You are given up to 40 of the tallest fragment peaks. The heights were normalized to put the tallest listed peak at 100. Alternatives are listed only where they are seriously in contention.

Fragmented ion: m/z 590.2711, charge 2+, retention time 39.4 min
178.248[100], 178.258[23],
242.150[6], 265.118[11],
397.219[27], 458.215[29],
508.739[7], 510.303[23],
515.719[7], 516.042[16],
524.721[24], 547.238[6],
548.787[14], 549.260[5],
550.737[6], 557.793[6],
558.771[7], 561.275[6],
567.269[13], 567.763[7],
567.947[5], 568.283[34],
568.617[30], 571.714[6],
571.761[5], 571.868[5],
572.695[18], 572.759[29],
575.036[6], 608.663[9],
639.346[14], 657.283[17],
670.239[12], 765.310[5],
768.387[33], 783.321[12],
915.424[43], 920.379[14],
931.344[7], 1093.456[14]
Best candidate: YTM[Oxidation]EELHQL
Confidence in the match: very strong
Modifications: oxidation on M3
Mass error: -0.1 ppm
Backbone bonds with an ion: 8 of 8
Species: Homo sapiens
Residues whose order the peaks leave open: none
Fragment assignments:
178.248[100] [?], 178.258[23] [?],
242.150[6] [y2-H2O], 265.118[11] [b2],
397.219[27] [y3], 458.215[29] [y7++],
508.739[7] [y8++], 510.303[23] [y4],
515.719[7] [b8-H2O++], 516.042[16] [?],
524.721[24] [b8++], 547.238[6] [?],
548.787[14] [?], 549.260[5] [?],
550.737[6] [?], 557.793[6] [?],
558.771[7] [?], 561.275[6] [?],
567.269[13] [?], 567.763[7] [?],
567.947[5] [?], 568.283[34] [?],
568.617[30] [?], 571.714[6] [?],
571.761[5] [?], 571.868[5] [?],
572.695[18] [?], 572.759[29] [?],
575.036[6] [?], 608.663[9] [?],
639.346[14] [y5], 657.283[17] [?],
670.239[12] [b5], 765.310[5] [b6-H2O],
768.387[33] [y6], 783.321[12] [b6],
915.424[43] [y7], 920.379[14] [b7],
931.344[7] [?], 1093.456[14] [?]

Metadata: The analysed material came from Homo sapiens. Recorded for this sample: strain: JY cell line. No enzymatic digestion preceded the measurement of these peptides. Fragment ions were generated by CID.